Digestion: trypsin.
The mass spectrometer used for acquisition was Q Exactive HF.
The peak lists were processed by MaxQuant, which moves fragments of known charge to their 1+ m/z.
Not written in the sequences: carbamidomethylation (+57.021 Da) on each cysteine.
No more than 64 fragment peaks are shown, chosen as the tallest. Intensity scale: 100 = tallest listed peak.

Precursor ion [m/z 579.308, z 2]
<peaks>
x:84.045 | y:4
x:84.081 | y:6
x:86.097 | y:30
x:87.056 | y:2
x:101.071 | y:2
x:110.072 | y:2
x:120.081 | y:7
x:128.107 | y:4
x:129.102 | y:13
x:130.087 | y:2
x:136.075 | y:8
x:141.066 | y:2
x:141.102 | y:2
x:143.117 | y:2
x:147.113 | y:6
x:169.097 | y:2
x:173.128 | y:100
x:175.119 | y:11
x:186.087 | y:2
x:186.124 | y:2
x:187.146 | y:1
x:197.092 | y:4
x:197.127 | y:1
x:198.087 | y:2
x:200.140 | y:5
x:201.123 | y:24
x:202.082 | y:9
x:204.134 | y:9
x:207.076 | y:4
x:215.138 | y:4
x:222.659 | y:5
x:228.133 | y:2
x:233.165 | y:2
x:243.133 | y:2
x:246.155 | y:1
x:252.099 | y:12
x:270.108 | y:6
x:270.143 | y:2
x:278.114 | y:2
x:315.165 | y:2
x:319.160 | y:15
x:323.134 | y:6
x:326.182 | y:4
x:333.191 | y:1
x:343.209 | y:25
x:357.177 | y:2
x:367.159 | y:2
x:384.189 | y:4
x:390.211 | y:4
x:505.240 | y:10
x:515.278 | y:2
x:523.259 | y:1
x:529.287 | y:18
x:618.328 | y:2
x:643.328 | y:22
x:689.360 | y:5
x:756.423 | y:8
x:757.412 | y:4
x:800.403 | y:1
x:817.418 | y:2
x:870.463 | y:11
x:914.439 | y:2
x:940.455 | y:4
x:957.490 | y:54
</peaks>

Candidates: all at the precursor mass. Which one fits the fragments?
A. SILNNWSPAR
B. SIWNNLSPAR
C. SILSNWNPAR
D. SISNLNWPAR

Choice D (SISNLNWPAR).

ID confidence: 99%
Matched peaks: immonium L/I = 86.097 | immonium N = 87.056 | int. PA-CO = 141.102 | int. PA = 169.097 | a2 = 173.128 | y1 = 175.119 | int. NL-CO = 200.140 | b2 = 201.123 | int. SN = 202.082 | int. NL = 228.133 | y2 = 246.155 | b3-H2O = 270.143 | int. ISN = 315.165 | y3-NH3 = 326.182 | y3 = 343.209 | b4-H2O = 384.189 | b5 = 515.278 | y4 = 529.287 | y5 = 643.328 | y6 = 756.423 | y7 = 870.463 | y8-NH3 = 940.455 | y8 = 957.490